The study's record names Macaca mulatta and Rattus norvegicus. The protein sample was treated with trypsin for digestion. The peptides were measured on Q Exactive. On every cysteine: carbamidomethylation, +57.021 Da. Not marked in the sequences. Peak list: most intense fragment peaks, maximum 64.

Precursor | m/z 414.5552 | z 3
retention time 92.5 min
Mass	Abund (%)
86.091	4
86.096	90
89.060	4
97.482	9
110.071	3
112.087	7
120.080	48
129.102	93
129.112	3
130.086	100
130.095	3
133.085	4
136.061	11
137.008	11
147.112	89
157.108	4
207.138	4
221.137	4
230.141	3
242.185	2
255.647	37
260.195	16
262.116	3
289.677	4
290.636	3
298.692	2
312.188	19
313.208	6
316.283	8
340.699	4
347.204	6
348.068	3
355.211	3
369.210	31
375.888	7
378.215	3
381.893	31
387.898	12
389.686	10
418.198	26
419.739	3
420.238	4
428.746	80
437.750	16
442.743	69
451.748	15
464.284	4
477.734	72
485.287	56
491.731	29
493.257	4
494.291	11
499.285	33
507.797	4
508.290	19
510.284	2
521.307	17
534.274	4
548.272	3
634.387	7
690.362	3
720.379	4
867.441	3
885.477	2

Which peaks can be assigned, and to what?
y1 +K (147.112), y2 +L (260.195), y4 +GF (464.284), y5 +G (521.307), y6 +L (634.387), b2 +RR (313.208), b2++ (157.108), b3++ +Q (221.137), b6++ +S(ph)LG (389.686), b7++ +G (418.198), b8++ +F (491.731), b9++ +L (548.272), y1-H2O (129.102), y1-NH3 (130.086), y2-H2O (242.185), y9-H3PO4++ (494.291), y9-H2O++ (534.274), b4-H3PO4 (510.284), b4-H3PO4++ (255.647), b5-H3PO4++ (312.188), b6-H3PO4++ (340.699), b7-H3PO4++ (369.210), b8-H3PO4++ (442.743), b9-H3PO4++ (499.285), a1 (129.112), precursor-H3PO4+++ (381.893), internal-GGF (262.116), imm. L/I (86.096), imm. R-NH3 (112.087), imm. F (120.080)

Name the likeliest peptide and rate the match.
{"RRQS(ph)LGGFLK": "firm, 99%"}

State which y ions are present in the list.
y1, y2, y4, y5 and y6.

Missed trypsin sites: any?
2 left uncut: after R1 and R2.

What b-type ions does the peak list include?
b2, b3, b6, b7, b8 and b9.